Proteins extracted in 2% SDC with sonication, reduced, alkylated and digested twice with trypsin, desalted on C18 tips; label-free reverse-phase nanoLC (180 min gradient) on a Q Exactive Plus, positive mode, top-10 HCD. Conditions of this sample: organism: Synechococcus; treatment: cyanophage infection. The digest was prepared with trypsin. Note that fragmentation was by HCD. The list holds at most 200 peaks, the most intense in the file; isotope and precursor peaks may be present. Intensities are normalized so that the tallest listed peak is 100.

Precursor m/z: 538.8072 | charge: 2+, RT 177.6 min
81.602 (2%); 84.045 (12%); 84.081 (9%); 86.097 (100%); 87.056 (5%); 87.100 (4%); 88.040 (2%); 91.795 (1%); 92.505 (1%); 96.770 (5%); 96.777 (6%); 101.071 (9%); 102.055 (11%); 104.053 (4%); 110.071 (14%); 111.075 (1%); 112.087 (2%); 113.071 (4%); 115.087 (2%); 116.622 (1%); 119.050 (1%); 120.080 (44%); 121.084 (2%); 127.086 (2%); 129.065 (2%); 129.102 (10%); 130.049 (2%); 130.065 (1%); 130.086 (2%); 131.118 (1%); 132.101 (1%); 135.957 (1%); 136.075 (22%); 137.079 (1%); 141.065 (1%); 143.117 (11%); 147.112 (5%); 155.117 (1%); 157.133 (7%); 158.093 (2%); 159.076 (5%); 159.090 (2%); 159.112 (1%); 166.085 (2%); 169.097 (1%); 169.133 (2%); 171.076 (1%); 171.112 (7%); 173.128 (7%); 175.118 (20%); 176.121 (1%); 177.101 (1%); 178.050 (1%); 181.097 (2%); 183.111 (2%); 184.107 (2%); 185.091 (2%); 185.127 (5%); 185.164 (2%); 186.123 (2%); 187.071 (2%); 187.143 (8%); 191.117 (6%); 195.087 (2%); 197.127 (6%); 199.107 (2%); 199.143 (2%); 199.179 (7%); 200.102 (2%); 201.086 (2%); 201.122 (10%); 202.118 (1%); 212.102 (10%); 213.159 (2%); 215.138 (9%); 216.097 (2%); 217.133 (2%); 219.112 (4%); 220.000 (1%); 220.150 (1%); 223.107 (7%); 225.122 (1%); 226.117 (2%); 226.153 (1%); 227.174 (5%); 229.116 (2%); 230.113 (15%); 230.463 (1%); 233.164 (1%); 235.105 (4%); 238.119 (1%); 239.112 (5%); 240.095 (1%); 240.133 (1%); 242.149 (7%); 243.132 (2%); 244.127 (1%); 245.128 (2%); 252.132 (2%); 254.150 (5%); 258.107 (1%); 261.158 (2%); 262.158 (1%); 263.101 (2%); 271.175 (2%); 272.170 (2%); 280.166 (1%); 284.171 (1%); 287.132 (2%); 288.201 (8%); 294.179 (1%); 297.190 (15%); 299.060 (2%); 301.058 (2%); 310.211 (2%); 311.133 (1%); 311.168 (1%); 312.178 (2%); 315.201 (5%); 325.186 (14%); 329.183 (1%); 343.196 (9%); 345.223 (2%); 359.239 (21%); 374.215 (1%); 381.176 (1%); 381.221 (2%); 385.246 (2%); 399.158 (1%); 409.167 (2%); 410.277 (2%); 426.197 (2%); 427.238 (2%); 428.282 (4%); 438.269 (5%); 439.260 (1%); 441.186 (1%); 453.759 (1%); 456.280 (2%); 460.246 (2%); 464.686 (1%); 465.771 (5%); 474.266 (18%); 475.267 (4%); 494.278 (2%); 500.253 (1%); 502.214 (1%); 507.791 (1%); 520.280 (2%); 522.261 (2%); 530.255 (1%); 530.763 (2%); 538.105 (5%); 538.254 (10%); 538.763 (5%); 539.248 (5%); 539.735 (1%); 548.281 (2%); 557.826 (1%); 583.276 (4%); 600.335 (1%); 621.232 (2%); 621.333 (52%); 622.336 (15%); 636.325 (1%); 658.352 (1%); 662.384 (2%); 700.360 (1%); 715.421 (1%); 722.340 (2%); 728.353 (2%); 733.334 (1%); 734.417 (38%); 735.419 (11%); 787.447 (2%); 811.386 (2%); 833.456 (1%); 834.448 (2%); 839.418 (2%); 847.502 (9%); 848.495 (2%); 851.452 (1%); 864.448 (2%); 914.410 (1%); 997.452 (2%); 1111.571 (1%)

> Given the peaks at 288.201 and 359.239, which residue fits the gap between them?
Gap of 71.038 observed, consistent with residue mass 71.037 for alanine (A).

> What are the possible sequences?
AGTLLFN[Deamidated]ALR (confident)

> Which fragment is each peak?
* 86.097 = L/I immonium
* 87.100 = L/I immonium M+1
* 101.071 = a2
* 112.087 = R-NH3 immonium
* 120.080 = F immonium
* 121.084 = F immonium M+1
* 129.065 = b2
* 141.065 = int(GT-H2O)
* 157.133 = int(AL-CO)
* 158.093 = y1-NH3
* 159.076 = int(GT)
* 175.118 = y1
* 176.121 = y1 M+1
* 185.127 = int(AL)
* 187.071 = int(N[Deamidated]A)
* 187.143 = int(TL-CO)
* 197.127 = int(TL-H2O)
* 199.179 = int(LL-CO)
* 202.118 = a3
* 212.102 = b3-H2O
* 215.138 = int(TL)
* 227.174 = int(LL)
* 230.113 = b3
* 233.164 = int(LF-CO)
* 235.105 = int(FN[Deamidated]-CO)
* 261.158 = int(LF)
* 263.101 = int(FN[Deamidated])
* 271.175 = y2-NH3
* 288.201 = y2
* 311.168 = y5 2+
* 315.201 = a4
* 325.186 = b4-H2O
* 343.196 = b4
* 359.239 = y3
* 428.282 = a5
* 438.269 = b5-H2O
* 456.280 = b5
* 465.771 = y8-H2O 2+
* 474.266 = y4
* 475.267 = y4 M+1
* 494.278 = y9-H2O 2+
* 621.333 = y5
* 622.336 = y5 M+1
* 700.360 = b7-H2O
* 734.417 = y6
* 735.419 = y6 M+1
* 847.502 = y7

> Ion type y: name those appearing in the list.
y1, y2, y3, y4, y5, y6 and y7.

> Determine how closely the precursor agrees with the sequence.
Against the calculated m/z of 538.8086, the error is -2.5 ppm.

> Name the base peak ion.
The ion L/I immonium gives the peak at m/z 86.097; it corresponds to the immonium ion of leucine or isoleucine.

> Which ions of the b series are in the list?
b2, b3, b4 and b5.